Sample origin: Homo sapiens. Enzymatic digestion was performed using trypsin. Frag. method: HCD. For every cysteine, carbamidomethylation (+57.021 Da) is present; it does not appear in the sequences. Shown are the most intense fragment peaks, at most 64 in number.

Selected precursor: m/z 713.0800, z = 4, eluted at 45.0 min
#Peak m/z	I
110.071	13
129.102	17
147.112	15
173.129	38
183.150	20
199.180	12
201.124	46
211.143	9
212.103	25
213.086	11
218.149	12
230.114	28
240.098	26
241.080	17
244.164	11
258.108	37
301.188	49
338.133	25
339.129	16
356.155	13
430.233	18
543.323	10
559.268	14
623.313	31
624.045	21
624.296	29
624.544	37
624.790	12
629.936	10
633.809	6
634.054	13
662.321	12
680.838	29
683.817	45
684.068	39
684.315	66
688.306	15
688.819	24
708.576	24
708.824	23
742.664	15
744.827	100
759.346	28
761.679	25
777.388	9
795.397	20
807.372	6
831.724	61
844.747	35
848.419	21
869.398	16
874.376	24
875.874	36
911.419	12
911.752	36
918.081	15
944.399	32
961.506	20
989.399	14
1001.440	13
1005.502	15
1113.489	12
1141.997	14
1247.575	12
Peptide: [+42.0106]-GQEPLGPGALHFDLRDDDDAEEEGPK [firm, 99%]
Share of listed intensity explained: 53%
Backbone bonds with an ion: 15 of 25
Protein match: Ribosome quality control complex subunit TCF25 (TCF25, Q9BQ70)
Taxon: Homo sapiens
Residues the ladder does not order: G1-E3, P4-L5, P7-L10, F12-D13, L14-D17
Matched peaks:
m/z 110.071: Imm-H
m/z 129.102: y1-H2O
m/z 147.112: y1
m/z 183.150: internal PL-CO
m/z 211.143: internal PL
m/z 212.103: internal GPG
m/z 230.114: internal QE-CO
m/z 240.098: internal QE-H2O
m/z 244.164: y2
m/z 258.108: internal QE
m/z 301.188: y3
m/z 339.129: b3-H2O
m/z 430.233: y4
m/z 559.268: y5
m/z 624.045: y23++++
m/z 624.296: b6
m/z 629.936: y16+++
m/z 688.306: y6
m/z 708.576: prec-H2O++++
m/z 708.824: prec-NH3++++
m/z 742.664: y20+++
m/z 744.827: y13++
m/z 759.346: y7
m/z 761.679: y21+++
m/z 807.372: b22+++
m/z 831.724: y23+++
m/z 869.398: b24+++
m/z 874.376: y8
m/z 875.874: y15++
m/z 944.399: y16++
m/z 989.399: y9
m/z 1113.489: y20++
m/z 1141.997: y21++